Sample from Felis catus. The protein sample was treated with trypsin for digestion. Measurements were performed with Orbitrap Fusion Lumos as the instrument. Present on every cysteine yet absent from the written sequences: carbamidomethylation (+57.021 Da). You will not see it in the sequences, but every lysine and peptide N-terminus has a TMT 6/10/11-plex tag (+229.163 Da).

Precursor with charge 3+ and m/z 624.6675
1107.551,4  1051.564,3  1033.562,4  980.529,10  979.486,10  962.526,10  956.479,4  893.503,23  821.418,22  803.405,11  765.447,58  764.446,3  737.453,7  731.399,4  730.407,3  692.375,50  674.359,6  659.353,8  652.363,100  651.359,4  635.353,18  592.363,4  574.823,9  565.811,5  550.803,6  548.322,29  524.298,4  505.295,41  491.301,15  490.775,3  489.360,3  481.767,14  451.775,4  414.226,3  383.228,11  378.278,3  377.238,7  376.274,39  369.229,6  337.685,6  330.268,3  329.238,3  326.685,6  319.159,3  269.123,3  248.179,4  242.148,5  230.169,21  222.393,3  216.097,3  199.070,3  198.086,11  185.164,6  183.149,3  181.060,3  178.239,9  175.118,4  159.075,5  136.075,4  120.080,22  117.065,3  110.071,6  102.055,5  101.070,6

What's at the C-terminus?
K, lysine.

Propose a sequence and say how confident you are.
FQFIQSAEGSGDK
ID confidence: 99%

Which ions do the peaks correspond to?
652.363 is b(3) | 765.447 is b(4) | 692.375 is y(5) | 505.295 is b(2) | 376.274 is y(1) | 548.322 is y(3) | 893.503 is b(5) | 120.080 is imm. F | 821.418 is y(6) | 230.169 is tag ion | 635.353 is y(4) | 491.301 is y(2) | 198.086 is int(QS-H2O) | 803.405 is y(6)-H2O | 962.526 is b(6)-H2O | 980.529 is b(6) | 979.486 is y(8) | 377.238 is b(1) | 737.453 is a(4) | 337.685 is y(5)-H2O²⁺ | 101.070 is imm. Q | 674.359 is y(5)-H2O | 242.148 is int(IQ) | 159.075 is int(SA) | 102.055 is imm. E | 1107.551 is y(9) | 1033.562 is b(7)-H2O | 216.097 is int(QS) | 1051.564 is b(7)